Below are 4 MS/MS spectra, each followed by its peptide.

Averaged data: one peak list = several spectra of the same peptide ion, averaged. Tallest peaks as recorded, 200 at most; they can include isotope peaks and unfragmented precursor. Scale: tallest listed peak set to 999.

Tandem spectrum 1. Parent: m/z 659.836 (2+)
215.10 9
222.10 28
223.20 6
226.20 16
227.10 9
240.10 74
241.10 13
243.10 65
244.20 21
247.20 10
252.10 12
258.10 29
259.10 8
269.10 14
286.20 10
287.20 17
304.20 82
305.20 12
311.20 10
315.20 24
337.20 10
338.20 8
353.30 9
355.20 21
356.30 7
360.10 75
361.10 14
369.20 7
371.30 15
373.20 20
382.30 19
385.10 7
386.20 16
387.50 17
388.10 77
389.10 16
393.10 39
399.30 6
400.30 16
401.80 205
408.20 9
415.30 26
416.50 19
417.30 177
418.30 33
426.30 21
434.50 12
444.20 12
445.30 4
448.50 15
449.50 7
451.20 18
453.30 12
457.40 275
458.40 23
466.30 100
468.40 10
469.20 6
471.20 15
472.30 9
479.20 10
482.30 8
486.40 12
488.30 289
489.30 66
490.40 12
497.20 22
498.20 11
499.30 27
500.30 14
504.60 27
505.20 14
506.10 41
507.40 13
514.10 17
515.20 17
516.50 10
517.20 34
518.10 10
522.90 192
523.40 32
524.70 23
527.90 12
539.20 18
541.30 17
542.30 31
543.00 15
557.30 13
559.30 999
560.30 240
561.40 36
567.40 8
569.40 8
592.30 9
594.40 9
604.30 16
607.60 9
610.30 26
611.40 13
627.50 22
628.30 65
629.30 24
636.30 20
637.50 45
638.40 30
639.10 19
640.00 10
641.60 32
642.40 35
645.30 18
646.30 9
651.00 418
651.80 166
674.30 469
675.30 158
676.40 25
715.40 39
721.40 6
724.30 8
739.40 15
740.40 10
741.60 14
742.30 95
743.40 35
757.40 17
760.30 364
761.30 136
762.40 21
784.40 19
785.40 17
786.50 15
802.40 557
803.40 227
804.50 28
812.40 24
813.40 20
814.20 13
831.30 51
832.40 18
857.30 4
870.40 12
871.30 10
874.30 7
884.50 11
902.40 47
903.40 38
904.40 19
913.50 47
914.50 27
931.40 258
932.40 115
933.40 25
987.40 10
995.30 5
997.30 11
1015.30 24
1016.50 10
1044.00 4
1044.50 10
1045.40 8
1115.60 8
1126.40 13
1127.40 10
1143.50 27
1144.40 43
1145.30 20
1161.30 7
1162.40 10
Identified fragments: y2 +ER at 304.20 | y3 +L at 417.30 | y4 +A at 488.30 | y5 +A at 559.30 | y6 +D at 674.30 | y7 +K at 802.40 | y7^2 at 401.80 | y8 +E at 931.40 | y8^2 at 466.30 | y9^2 +I at 522.90 | b3 +Q[Gln->pyro-Glu]YI at 388.10 | b4 +E at 517.20 | b6 +KD at 760.30 | b7 +A at 831.30 | b8 +A at 902.40 | y5-17 at 542.30 | y8-18 at 913.50 | y8-18^2 at 457.40 | b2-17 at 258.10 | b5-17 at 628.30 | b6-18 at 742.30 | a3 at 360.10 | prec-18^2 at 651.00 | b3+i at 389.10 | y3+i at 418.30 | b4+i at 518.10 | y5+i at 560.30 | b5-17+i at 629.30 | y6+i at 675.30 | b6+i at 761.30 | y7+i at 803.40 | b7+i at 832.40 | y8+i at 932.40
Best hit: Q[Gln->pyro-Glu]YIEKDAALER
Est. probability: 0.99
Elemental formula: C58H91N15O20

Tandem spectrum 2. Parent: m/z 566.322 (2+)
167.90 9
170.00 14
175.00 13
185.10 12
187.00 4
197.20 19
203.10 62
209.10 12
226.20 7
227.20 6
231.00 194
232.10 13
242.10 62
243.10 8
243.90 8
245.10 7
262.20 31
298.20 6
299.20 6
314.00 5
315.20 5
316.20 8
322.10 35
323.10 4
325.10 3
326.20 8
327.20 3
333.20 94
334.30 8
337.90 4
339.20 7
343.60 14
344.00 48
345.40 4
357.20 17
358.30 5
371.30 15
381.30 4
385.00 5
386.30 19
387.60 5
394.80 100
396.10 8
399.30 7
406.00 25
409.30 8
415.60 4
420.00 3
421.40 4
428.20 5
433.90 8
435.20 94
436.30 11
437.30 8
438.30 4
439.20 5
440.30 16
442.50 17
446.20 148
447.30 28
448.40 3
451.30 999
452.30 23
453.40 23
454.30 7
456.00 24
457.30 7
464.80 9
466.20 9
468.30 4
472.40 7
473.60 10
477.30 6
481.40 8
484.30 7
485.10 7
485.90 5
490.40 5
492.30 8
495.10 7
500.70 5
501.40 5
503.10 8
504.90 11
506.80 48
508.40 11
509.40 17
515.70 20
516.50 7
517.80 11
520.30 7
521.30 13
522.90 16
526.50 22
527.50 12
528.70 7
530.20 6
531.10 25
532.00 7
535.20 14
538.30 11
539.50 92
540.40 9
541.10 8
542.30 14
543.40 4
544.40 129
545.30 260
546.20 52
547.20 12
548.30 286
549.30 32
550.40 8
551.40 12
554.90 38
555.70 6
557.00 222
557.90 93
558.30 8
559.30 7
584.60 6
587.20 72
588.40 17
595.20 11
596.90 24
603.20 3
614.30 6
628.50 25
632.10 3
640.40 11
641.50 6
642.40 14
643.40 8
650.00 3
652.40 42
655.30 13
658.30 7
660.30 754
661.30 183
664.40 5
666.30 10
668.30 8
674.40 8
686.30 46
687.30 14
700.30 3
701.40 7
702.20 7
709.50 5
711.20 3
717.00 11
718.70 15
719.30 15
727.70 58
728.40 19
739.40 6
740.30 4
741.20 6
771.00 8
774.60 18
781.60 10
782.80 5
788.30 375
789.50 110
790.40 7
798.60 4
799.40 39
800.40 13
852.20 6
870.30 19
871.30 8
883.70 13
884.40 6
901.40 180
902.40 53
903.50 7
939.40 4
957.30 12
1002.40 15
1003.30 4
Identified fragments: y2 +SR at 262.20 | y3 +A at 333.20 | y4 +L at 446.20 | y5 +V at 545.30 | y6 +D at 660.30 | y7 +K at 788.30 | y7^2 at 394.80 | y8 +I at 901.40 | y8^2 at 451.30 | y9^2 +E at 515.70 | b2 +TE at 231.00 | b3 +I at 344.00 | b5 +KD at 587.20 | b6 +V at 686.30 | b7 +L at 799.40 | a2 at 203.10 | prec-18^2 at 557.00 | y4+i at 447.30 | y5+i at 546.20 | y6+i at 661.30 | b6+i at 687.30 | b7+i at 800.40 | y8+i at 902.40
Best hit: TEIKDVLASR
Est. probability: 0.99
Elemental formula: C48H86N14O17

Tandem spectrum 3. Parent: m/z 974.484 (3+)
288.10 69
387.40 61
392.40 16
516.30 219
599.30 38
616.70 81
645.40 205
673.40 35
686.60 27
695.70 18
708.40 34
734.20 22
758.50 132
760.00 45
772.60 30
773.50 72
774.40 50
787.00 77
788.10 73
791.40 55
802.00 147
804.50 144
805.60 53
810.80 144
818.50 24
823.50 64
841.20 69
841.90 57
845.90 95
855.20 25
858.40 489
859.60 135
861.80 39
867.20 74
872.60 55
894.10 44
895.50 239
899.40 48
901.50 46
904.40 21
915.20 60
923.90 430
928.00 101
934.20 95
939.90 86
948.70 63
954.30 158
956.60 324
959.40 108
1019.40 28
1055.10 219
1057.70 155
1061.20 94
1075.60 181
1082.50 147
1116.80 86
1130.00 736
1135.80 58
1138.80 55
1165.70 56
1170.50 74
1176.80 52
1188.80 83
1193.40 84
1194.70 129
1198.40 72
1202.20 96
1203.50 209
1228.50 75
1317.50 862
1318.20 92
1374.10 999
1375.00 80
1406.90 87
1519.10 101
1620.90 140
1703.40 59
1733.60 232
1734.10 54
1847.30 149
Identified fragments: y2 +LR at 288.10 | y3 +V at 387.40 | y4 +E at 516.30 | y5 +E at 645.40 | y6 +L at 758.50 | y9 +SET at 1075.60 | y10 +L at 1188.80 | y21^2 at 1202.20 | b8 at 948.70 | b10 +ID at 1176.80 | b14 at 1620.90 | b14^2 at 810.80 | b15 +L at 1733.60 | b16^2 +L at 923.90 | b19^2 +SET at 1082.50 | b21^2 +LE at 1203.50 | b23^2 +EV at 1317.50 | b24^2 +L at 1374.10 | y21-18^2 at 1193.40 | b6-18 at 673.40 | b15-18^2 at 858.40 | b16-18^2 at 915.20 | b20-18^2 at 1130.00 | b21-18^2 at 1194.70 | y21^3 or b14-18^2 at 802.00
Best hit: [Acetyl]-SNQFGDTRIDDDLTLLSETLEEVLR
Est. probability: 0.99
Elemental formula: C124H201N33O48

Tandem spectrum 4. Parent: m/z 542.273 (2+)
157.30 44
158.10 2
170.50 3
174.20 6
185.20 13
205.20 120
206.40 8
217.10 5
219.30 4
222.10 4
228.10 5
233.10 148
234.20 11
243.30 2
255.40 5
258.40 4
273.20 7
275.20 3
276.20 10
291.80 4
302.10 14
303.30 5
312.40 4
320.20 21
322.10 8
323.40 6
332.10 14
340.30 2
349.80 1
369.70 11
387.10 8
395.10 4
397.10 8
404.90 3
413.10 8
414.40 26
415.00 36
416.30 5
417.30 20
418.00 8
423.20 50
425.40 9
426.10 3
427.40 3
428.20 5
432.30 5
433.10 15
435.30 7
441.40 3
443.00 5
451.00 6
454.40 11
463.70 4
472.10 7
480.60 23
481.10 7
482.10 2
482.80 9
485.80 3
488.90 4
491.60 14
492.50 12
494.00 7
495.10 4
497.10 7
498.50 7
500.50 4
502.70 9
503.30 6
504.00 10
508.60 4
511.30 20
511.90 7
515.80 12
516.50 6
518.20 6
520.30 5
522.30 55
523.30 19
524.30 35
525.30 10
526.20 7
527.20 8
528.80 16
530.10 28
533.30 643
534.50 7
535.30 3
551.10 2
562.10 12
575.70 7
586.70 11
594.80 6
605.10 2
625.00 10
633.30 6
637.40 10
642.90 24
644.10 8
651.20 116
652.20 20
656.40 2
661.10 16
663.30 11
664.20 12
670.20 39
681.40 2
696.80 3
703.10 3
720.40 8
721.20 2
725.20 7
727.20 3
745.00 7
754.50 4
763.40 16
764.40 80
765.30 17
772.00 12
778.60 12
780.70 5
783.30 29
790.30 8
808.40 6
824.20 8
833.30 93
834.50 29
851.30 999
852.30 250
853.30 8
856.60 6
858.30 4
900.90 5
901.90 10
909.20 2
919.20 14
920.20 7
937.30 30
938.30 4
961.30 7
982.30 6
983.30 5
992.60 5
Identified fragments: y3 +FEK at 423.20 | y4 +V at 522.30 | y5 +E at 651.20 | y6 +L at 764.40 | y7 +S at 851.30 | b2 +TM at 233.10 | b3 +S at 320.20 | b8 at 937.30 | y7-18 at 833.30 | y7-18^2 at 417.30 | b4-18 at 415.00 | a2 at 205.20 | prec-18^2 at 533.30 | y4+i at 523.30 | y5+i at 652.20 | y6+i at 765.30 | y7+i at 852.30 | b8+i at 938.30
Best hit: TMSLEVFEK
Est. probability: 0.99
Elemental formula: C48H78N10O16S

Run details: The sample comes from Escherichia coli. Fragmented by CID. Fragment tolerance: 0.5 m/z.